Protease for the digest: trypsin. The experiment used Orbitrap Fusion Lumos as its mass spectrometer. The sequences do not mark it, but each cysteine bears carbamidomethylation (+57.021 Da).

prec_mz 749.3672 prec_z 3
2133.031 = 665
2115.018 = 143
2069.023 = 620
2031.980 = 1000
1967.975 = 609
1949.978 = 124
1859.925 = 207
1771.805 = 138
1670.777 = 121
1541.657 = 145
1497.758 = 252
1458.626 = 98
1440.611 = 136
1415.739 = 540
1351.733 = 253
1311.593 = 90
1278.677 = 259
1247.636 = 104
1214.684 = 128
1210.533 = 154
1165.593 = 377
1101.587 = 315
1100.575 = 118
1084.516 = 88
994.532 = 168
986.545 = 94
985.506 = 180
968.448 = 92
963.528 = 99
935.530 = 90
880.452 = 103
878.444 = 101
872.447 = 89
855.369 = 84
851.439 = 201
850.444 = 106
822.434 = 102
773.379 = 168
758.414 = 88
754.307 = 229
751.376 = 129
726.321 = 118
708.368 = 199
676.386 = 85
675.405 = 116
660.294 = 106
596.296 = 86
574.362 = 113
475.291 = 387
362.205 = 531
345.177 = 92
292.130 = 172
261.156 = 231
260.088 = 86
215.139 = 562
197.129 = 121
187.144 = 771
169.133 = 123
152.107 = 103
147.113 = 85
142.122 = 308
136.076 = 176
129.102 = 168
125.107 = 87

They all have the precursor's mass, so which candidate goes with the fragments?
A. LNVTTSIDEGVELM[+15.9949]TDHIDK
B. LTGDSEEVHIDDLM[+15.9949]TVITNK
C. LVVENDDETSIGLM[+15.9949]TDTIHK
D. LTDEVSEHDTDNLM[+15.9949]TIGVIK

Candidate B: LTGDSEEVHIDDLM[+15.9949]TVITNK. How many b and y ions does each candidate match? 2 for A, 19 for B, 2 for C and 4 for D.

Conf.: 99%
Peak assignments: y18 = 2031.980, a2 = 187.144, y19 = 2133.031, y19-CH4SO = 2069.023, b18-H2O = 1967.975, b2 = 215.139, y12 = 1415.739, y3 = 362.205, y4 = 475.291, y10 = 1165.593, y10-CH4SO = 1101.587, y11 = 1278.677, y12-CH4SO = 1351.733, y13-NH3 = 1497.758, y2 = 261.156, y16 = 1859.925, y12++ = 708.368, y1-H2O = 129.102, y19-H2O = 2115.018, b16 = 1771.805, b2-H2O = 197.129, y6 = 675.405, y5 = 574.362, y7 = 822.434, y15-NH3++ = 878.444, y3-NH3 = 345.177, b9 = 968.448, b12 = 1311.593, y8 = 935.530, GDS internal = 260.088, y1 = 147.113